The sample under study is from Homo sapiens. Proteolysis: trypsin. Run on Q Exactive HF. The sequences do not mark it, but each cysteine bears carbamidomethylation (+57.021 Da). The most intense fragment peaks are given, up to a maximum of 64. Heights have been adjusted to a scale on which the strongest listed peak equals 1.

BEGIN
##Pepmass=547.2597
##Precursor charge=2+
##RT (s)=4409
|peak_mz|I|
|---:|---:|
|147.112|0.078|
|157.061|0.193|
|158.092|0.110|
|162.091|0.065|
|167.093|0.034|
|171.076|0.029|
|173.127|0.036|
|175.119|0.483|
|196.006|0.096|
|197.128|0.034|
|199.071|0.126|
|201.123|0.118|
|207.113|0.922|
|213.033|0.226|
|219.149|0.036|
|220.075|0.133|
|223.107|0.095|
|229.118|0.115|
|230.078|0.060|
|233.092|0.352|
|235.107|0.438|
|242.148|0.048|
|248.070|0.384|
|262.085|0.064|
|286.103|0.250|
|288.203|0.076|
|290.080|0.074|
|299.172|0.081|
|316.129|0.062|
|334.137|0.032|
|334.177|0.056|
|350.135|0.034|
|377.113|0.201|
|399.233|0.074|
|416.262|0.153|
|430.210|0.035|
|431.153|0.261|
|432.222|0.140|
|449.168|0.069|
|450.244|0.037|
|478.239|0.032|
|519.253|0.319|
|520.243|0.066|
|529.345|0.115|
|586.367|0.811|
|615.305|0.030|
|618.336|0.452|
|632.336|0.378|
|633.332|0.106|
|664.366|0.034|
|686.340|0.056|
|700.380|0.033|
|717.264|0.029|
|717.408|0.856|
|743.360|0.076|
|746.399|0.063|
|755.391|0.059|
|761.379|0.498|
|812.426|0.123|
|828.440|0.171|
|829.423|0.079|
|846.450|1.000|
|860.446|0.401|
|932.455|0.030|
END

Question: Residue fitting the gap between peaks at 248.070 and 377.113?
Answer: The interval measures 129.043 and matches glutamate (E), residue mass 129.043.

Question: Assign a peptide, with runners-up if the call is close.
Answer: SCEMGLQLR (confidence 0.99)

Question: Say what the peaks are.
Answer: y1-NH3 158.092, y1 175.119, a2 220.075, b2 248.070, y2 288.203, internal GLQ 299.172, b3 377.113, y3-NH3 399.233, y3 416.262, internal MGLQ 430.210, y4 529.345, y5 586.367, y6-NH3 700.380, y6 717.408, y7-H2O 828.440, y7-NH3 829.423, y7 846.450

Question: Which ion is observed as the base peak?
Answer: The peak at m/z 846.450 is the ion y7, which here means the last 7 residues (EMGLQLR), charge 1+.